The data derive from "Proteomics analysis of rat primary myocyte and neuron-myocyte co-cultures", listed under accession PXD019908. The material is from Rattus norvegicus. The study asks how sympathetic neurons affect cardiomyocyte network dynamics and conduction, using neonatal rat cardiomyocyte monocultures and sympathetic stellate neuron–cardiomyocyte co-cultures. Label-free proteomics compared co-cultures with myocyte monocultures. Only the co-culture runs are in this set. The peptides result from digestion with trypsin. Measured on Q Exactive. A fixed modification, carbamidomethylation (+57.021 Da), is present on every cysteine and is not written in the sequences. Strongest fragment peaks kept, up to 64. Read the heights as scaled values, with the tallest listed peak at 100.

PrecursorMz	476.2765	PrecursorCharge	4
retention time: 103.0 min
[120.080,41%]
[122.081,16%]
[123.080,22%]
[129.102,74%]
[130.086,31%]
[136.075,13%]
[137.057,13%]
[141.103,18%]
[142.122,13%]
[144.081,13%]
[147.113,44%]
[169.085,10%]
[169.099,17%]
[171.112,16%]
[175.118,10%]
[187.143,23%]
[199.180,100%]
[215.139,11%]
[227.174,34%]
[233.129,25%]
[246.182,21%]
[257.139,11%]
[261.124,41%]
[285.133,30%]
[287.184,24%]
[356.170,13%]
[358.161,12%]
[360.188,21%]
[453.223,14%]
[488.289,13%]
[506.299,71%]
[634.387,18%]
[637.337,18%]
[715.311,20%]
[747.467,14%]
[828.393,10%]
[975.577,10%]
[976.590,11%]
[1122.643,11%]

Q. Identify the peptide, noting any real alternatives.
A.
- LLTPAFHFDILKPYVK [99%]

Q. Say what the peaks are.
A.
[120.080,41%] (immonium F)
[122.081,16%] (none)
[123.080,22%] (none)
[129.102,74%] (y1-H2O)
[130.086,31%] (y1-NH3)
[136.075,13%] (immonium Y)
[137.057,13%] (none)
[141.103,18%] (none)
[142.122,13%] (none)
[144.081,13%] (none)
[147.113,44%] (y1)
[169.085,10%] (none)
[169.099,17%] (none)
[171.112,16%] (none)
[175.118,10%] (none)
[187.143,23%] (int LT-CO)
[199.180,100%] (a2)
[215.139,11%] (int LT)
[227.174,34%] (b2)
[233.129,25%] (none)
[246.182,21%] (y2)
[257.139,11%] (int FH-CO)
[261.124,41%] (none)
[285.133,30%] (int FH)
[287.184,24%] (none)
[356.170,13%] (int AFH)
[358.161,12%] (none)
[360.188,21%] (int PYV)
[453.223,14%] (int PAFH)
[488.289,13%] (y8²⁺)
[506.299,71%] (y4)
[634.387,18%] (y5)
[637.337,18%] (none)
[715.311,20%] (int PAFHFD)
[747.467,14%] (y6)
[828.393,10%] (none)
[975.577,10%] (y8)
[976.590,11%] (none)
[1122.643,11%] (y9)

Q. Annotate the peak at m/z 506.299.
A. Ion y4 is the peak at m/z 506.299: the last 4 residues (PYVK), charge 1+.

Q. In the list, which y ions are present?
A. y1, y2, y4, y5, y6, y8 and y9.

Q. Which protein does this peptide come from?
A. Cytochrome P450 4F5 (Cyp4f5, P51870), residues 150 to 165; number of other genes with the same peptide: 3.